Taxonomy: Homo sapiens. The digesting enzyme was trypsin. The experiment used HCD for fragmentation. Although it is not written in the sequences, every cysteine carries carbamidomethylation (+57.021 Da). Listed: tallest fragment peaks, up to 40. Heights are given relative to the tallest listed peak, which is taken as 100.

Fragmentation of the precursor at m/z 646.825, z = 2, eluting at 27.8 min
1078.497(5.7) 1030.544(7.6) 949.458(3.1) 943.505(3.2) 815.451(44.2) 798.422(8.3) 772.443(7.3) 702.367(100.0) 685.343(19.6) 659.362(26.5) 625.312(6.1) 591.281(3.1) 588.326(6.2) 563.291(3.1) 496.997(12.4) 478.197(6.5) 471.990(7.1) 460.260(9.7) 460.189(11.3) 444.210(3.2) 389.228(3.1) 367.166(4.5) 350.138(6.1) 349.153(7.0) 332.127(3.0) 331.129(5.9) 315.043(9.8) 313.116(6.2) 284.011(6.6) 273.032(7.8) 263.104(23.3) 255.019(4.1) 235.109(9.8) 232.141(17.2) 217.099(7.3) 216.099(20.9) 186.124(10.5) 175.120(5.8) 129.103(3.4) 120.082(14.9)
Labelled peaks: 120.082 F immonium; 175.120 y1; 216.099 internal SQ; 232.141 y2; 235.109 a2; 263.104 b2; 313.116 internal DSQ-18; 331.129 internal DSQ; 332.127 b3-18; 350.138 b3; 389.228 y3; 444.210 internal DSQL; 460.189 b4-18; 460.260 y4; 478.197 b4; 588.326 y5; 591.281 b5; 685.343 y7-17; 702.367 y7; 798.422 y8-17; 815.451 y8; 943.505 y9; 1030.544 y10
Best candidate: FDSQLGGQAR(+0.98)GR
Confidence: 0.85
Other candidates: FDSQLGGQ(+0.98)ARGR, 0.10
Protein: Cingulin (CGN, Q9P2M7)
Species: Homo sapiens
Measured neutral mass: 1291.635 Da
Residues whose order the peaks leave open: F1-D2